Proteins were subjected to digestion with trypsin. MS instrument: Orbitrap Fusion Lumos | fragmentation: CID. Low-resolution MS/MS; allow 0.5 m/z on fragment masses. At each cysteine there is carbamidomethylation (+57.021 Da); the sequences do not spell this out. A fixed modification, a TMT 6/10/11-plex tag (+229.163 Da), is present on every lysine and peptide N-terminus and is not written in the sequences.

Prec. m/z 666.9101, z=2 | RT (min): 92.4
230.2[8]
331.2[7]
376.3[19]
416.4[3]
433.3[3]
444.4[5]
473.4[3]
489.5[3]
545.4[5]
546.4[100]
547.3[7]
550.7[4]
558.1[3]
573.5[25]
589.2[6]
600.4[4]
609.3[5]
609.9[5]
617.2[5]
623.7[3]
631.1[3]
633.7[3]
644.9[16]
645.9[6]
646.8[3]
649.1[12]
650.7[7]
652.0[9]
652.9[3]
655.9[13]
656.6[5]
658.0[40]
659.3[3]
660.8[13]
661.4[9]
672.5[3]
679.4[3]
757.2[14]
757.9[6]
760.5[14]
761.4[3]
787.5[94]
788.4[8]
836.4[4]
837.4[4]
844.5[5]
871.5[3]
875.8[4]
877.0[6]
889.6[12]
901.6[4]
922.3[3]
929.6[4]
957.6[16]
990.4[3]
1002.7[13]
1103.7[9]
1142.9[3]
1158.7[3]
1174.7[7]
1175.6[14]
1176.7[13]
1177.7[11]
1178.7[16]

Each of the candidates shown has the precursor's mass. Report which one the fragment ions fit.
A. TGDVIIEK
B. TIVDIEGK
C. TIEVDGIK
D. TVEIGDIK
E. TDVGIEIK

It's C: TIEVDGIK. Ion matches (b and y): 5 for A, 8 for B, 14 for C, 8 for D and 9 for E.

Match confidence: high
Ions assigned:
m/z 546.4: y3
m/z 787.5: b5
m/z 658.0: parent-H2O²⁺
m/z 573.5: b3
m/z 376.3: y1
m/z 957.6: b7
m/z 760.5: y5
m/z 1002.7: y7
m/z 889.6: y6
m/z 661.4: y4
m/z 788.4: b5 iso1
m/z 547.3: y3 iso1
m/z 331.2: b1
m/z 444.4: b2
m/z 545.4: a3
m/z 844.5: b6
m/z 929.6: a7
m/z 672.5: b4
m/z 761.4: y5 iso1
m/z 871.5: y6-H2O
m/z 489.5: y2
m/z 416.4: a2